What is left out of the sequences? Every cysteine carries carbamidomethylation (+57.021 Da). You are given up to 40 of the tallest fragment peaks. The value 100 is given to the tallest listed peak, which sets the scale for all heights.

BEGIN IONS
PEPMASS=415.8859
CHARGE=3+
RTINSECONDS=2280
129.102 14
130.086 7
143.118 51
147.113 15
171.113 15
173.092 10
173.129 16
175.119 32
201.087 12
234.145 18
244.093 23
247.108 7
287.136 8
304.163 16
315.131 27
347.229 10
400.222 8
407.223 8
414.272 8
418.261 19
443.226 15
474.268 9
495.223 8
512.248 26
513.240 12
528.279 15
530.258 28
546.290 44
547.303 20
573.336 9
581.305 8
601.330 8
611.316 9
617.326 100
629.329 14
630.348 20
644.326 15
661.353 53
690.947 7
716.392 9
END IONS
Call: KANESVAELER 99%
PTMs: none
Error: -0.2 ppm
Cleavages seen: 6 of 10
Protein: Uncharacterized protein (g.37650, A0A1B6GP07)
Residues: 273-283
Residues the ladder does not order: K1-E4, E8-L9
Peak annotations: 617.326 -> y5 | 143.118 -> internal VA-CO | 546.290 -> y4 | 175.119 -> y1 | 530.258 -> b5 | 315.131 -> internal ANE | 512.248 -> b5-H2O | 244.093 -> internal NE | 304.163 -> y2 | 528.279 -> y4-H2O | 171.113 -> internal VA | 443.226 -> b4 | 629.329 -> b6 | 201.087 -> internal AE | 173.092 -> internal AE-CO | 611.316 -> b6-H2O | 716.392 -> y6 | 287.136 -> y2-NH3 | 400.222 -> y3-NH3 | 601.330 -> a6

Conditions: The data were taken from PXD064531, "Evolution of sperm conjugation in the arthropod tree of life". The sample: organism: Cuerna striata; material: spermatostyles (pooled from several males); extract: SDS-PAGE gel slice, in-gel tryptic digest; fraction: gel slice 2. The peptides come from proteins digested with trypsin. Spectra from Orbitrap Fusion Lumos.